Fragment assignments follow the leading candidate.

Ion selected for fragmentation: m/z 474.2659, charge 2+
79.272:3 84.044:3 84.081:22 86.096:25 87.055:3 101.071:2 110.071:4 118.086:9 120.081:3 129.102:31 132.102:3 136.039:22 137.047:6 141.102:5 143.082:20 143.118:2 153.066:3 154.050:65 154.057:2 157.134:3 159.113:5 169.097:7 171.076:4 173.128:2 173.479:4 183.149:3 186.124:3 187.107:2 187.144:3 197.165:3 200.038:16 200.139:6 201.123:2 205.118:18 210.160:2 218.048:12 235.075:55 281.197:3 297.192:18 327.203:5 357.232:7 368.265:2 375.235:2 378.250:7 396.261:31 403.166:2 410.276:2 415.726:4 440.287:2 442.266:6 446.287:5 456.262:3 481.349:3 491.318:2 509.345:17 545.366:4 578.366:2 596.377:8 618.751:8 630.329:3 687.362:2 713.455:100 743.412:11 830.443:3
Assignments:
ion	m/z
Imm-K-17	84.081
Imm-L/I	86.096
y1	118.086
b2-64	171.076
y2-18	187.107
y2	205.118
b2	235.075
int PAK	297.192
y7^2	357.232
int PAKV	396.261
b4	403.166
b8^2	415.726
parent-64^2	442.266
int PAKVI	509.345
y5	545.366
int PAKVIS	596.377
b6	630.329
y7	713.455
b7	743.412
b8	830.443
Best hit: SM(+15.99)PAKVISV
Confidence: 0.99
PTMs: oxidation on M2
Calculated monoisotopic mass: 946.5158 Da
Error: +1.6 ppm
Matched intensity: 54%
Neutral mass: 946.517 Da

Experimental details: Sample species: Homo sapiens. Conditions of this sample: run type: fraction series; strain: SK-N-MC expressing HLA-A*02:01; material: cells; health: Ewing sarcoma; treatment: interferon gamma; dose: 100 IU/mL; time: 24 h; extract: HLA class I peptides (bb7.2 immunoprecipitation); fraction: 7. Undigested sample; no protease applied. Precursors were fragmented using HCD; instrument: Orbitrap Fusion.